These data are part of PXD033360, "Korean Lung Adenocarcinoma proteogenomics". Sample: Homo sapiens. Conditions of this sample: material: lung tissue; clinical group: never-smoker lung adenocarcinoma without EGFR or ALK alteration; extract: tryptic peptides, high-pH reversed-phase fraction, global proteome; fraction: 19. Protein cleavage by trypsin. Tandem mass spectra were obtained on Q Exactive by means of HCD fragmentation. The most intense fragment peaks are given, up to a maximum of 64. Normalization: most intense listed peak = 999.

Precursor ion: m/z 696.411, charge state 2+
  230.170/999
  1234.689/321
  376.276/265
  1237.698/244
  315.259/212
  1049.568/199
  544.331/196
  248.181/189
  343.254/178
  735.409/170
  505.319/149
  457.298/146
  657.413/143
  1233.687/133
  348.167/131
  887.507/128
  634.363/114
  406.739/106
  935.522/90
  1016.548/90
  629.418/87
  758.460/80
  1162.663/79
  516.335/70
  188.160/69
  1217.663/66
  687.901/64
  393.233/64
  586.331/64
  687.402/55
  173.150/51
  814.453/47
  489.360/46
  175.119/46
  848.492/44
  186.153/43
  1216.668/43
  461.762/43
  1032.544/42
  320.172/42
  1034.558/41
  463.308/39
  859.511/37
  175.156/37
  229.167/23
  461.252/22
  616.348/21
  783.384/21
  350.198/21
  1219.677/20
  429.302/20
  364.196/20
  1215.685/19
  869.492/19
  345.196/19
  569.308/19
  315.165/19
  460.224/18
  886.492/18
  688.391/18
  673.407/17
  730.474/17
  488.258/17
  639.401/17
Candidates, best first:
* (+229.16)-INSLTEEK(+229.16) [99%]
Mods: a TMT 6/10/11-plex tag on the N-terminus and a TMT 6/10/11-plex tag on K8; Chemical formula: C55[13C]8H108N12[15N]2O20; Theoretical neutral mass: 1390.8073 Da; Matched intensity: 62%; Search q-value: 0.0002; Protein: GRIP and coiled-coil domain-containing protein 2 (GCC2, Q8IWJ2); Organism: Homo sapiens; Precursor neutral mass: 1390.807 Da
Fragment assignments: 230.17 = cleaved tag, 315.17 = internal NSL, 315.26 = a1, 343.25 = b1, 376.28 = y1, 429.30 = a2, 457.30 = b2, 505.32 = y2, 516.34 = a3, 544.33 = b3, 616.35 = y3-18, 629.42 = a4, 634.36 = y3, 639.40 = b4-18, 657.41 = b4, 687.40 = precursor-18^2, 687.90 = precursor-17^2, 735.41 = y4, 758.46 = b5, 848.49 = y5, 859.51 = a6, 869.49 = b6-18, 887.51 = b6, 935.52 = y6, 1016.55 = b7, 1032.54 = y7-17, 1049.57 = y7